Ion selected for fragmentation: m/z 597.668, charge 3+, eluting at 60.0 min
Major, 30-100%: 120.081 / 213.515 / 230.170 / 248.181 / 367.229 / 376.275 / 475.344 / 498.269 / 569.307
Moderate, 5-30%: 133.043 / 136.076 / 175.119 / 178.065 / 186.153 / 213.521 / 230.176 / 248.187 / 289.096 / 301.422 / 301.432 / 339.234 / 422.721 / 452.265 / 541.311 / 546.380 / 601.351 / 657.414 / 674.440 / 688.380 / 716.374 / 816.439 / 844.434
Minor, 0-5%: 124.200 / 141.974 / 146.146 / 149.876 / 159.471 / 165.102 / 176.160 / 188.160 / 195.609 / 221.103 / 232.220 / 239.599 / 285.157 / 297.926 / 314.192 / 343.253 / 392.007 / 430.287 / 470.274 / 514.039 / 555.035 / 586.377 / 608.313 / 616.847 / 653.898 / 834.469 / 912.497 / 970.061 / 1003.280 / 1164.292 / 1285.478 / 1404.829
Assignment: [TMT6plex]-HMAFQLC[Carbamidomethyl]QAVK[TMT6plex]
Reliability: 0.99
Modifications: a TMT 6/10/11-plex tag on the N-terminus, carbamidomethylation on C7 and a TMT 6/10/11-plex tag on K11
Elemental formula: C74[13C]8H133N19[15N]2O19S2
Intensity explained: 62%
Bond coverage: 10 of 10
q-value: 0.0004
Stretches of unproven order: none
What each peak is: 376.28 y1, 475.34 y2, 546.38 y3, 674.44 y4, 834.47 y5, 367.23 b1, 498.27 b2, 569.31 b3, 285.16 b3++, 716.37 b4, 844.43 b5, 422.72 b5++, 657.41 y4-NH3, 339.23 a1, 470.27 a2, 541.31 a3, 688.38 a4, 816.44 a5, 289.10 internal C[Carbamidomethyl]Q, 120.08 imm. F, 133.04 imm. C(cam), 230.17 whole tag

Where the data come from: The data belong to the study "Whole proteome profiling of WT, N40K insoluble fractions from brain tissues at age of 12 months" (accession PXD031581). Sample source (organism): Mus musculus. Experimental condition: run type: fraction series; material: hippocampus; time: 12 months of age; extract: RIPA-insoluble fraction (8 M urea, 2% SDS); tmt mix: wild type and N40K transgenic; fraction: 29. Digestion: trypsin. Acquisition details: instrument Q Exactive HF, fragmentation HCD.